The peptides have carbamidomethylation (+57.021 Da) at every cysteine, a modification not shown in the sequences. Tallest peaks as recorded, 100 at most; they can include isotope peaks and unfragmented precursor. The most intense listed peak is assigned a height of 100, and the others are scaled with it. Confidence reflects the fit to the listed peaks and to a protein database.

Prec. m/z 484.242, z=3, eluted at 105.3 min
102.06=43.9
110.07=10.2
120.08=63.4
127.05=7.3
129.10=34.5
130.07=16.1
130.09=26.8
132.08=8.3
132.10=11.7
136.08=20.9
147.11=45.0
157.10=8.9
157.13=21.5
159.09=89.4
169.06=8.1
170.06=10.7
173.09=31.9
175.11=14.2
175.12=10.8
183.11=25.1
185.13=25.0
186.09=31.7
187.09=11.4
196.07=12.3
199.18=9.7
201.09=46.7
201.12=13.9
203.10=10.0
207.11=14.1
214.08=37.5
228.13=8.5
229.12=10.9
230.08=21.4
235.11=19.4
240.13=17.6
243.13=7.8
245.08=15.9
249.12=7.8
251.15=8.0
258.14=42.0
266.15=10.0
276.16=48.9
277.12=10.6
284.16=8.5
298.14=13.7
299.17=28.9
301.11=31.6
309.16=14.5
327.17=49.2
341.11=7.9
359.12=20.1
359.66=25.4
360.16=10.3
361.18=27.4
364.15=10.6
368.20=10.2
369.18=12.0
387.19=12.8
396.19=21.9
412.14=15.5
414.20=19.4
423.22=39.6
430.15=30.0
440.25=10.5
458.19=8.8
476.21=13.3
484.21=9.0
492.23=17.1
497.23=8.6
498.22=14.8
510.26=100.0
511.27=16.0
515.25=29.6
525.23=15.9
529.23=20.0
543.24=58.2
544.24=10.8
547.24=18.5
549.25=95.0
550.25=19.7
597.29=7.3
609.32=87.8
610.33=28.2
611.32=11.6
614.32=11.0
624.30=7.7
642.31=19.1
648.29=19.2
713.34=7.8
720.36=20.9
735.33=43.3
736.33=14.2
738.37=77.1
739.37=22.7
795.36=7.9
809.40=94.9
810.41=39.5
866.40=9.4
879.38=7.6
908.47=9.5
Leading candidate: IAGGDEVAEVSFEK, very high
Mods: none
Molecular formula: C63H99N15O24
Theoretical neutral mass: 1449.6987 Da
Intensity explained: 52%
Bond coverage: 11 of 13
Source protein: Kinesin-like protein KIF13B (KIF13B, Q9NQT8)
Neutral mass: 1449.704 Da
Fragment matches: 102.06 (imm E), 120.08 (imm F), 129.10 (y1-H2O+), 130.09 (y1-NH3+), 147.11 (y1+), 157.13 (a2+), 185.13 (b2+), 186.09 (int(AGG)), 230.08 (int(GGD)), 258.14 (y2-H2O+), 276.16 (y2+), 299.17 (b4+), 301.11 (int(AGGD)), 359.12 (int(GGDE)), 364.15 (int(SFE)), 387.19 (int(AEVS)), 396.19 (b5-H2O+), 414.20 (b5+), 423.22 (y3+), 510.26 (y4+), 515.25 (a6+), 525.23 (b6-H2O+), 543.24 (b6+), 544.24 (b6+ iso1), 609.32 (y5+), 610.33 (y5+ iso1), 614.32 (a7+), 624.30 (b7-H2O+), 642.31 (b7+), 713.34 (b8+), 720.36 (y6-H2O+), 738.37 (y6+), 739.37 (y6+ iso1), 809.40 (y7+), 810.41 (y7+ iso1), 908.47 (y8+)

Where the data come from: The sample was sourced from Homo sapiens. Sample conditions: material: colorectal tissue, microdissected cells (FFPE); clinical group: adenoma. The proteins underwent trypsin digestion. Fragment ions were generated by HCD.